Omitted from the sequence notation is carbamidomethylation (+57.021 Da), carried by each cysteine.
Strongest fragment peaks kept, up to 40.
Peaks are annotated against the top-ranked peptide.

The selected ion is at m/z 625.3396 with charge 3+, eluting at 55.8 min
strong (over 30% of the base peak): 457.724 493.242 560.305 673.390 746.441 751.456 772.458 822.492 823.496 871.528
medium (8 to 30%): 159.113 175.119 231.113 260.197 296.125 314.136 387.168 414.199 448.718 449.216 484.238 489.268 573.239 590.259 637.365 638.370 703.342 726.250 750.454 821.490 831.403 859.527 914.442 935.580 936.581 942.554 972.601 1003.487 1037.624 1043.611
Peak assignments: y2 at 260.20 | y4 at 489.27 | y5 at 560.31 | y6 at 673.39 | y7 at 772.46 | y8 at 871.53 | y10 at 1043.61 | b5 at 590.26 | b6 at 703.34 | b7 at 831.40 | b9 at 1003.49 | b3-NH3 at 387.17 | b8-H2O at 914.44 | internal-IAND at 414.20
Rank 1: QFQADLQTAVVIANDIK [firm]
Elemental formula: C83H136N22O27
Monoisotopic mass: 1872.9945 Da
Share of listed intensity explained: 43%
Backbone bonds with an ion: 9 of 16
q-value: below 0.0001
Protein's organism: Homo sapiens
Order not shown by the fragments: Q1-D5, T8-A9, N14-D15, I16-K17

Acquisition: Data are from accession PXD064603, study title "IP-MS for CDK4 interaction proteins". The biological source of the sample is Homo sapiens. Conditions of this sample: strain: HEK-293T; material: cells; genotype: Flag-CDK4 overexpression; treatment: anti-Flag immunoprecipitation; time: 48 h after transfection; extract: Flag M2-agarose pull-down, SDS-PAGE. Enzyme used for proteolysis: trypsin. Fragmentation by HCD; spectra measured on Orbitrap Fusion Lumos.